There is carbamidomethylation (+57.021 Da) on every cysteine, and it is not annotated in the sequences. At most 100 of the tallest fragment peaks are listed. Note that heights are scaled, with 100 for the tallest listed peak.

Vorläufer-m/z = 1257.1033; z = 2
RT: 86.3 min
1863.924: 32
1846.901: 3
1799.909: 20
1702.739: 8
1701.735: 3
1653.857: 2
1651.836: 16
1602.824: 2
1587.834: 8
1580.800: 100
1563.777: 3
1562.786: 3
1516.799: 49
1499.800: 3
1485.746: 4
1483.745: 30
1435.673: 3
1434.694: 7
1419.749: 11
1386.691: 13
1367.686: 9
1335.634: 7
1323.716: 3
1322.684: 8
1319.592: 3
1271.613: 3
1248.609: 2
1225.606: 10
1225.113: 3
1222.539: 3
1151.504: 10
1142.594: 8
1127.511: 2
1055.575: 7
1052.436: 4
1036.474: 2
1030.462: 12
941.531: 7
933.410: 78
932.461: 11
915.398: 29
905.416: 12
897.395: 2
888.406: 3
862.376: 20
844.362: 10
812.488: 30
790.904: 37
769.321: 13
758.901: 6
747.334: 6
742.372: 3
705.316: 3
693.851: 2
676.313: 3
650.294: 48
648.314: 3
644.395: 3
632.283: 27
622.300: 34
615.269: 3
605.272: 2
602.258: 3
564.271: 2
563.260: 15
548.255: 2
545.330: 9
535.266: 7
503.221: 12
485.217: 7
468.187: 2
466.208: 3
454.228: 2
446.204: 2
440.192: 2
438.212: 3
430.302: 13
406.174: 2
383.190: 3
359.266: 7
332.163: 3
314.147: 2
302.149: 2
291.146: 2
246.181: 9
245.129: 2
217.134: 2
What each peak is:
246.181  y2
302.149  int. PFG
314.147  b3-18
332.163  b3
359.266  y3
383.190  int. PAVD
430.302  y4
446.204  b5
454.228  int. PAVDA
485.217  b6-18
503.221  b6
545.330  y5
563.260  int. PFGGGF
622.300  a7
632.283  b7-18
644.395  y6
650.294  b7
812.488  y8
844.362  b9-18
862.376  b9
932.461  y18^2
941.531  y9
1055.575  y10
1142.594  y11
1222.539  b13-18
1248.609  parent-17^2
1651.836  y16
1701.735  b17
1846.901  y18-17
1863.924  y18
Best match: SPFGGGFPDSPPPMSNEPAVDAIVK, probability 0.99
Molecular formula: C113H169N27O36S; Calculated monoisotopic mass: 2512.1944 Da; Bond coverage: 14 of 24; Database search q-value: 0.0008; Order not shown by the fragments: S1-F3, P8-D9, S10-M14, P18-A19, V24-K25

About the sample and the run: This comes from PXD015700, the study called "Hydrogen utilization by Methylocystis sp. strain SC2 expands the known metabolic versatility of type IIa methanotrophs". The sample derives from Methylocystis hydrogenophila. Sample conditions: strain: SC2; material: cells. Digest: trypsin. The mass spectrometer used for acquisition was Q Exactive.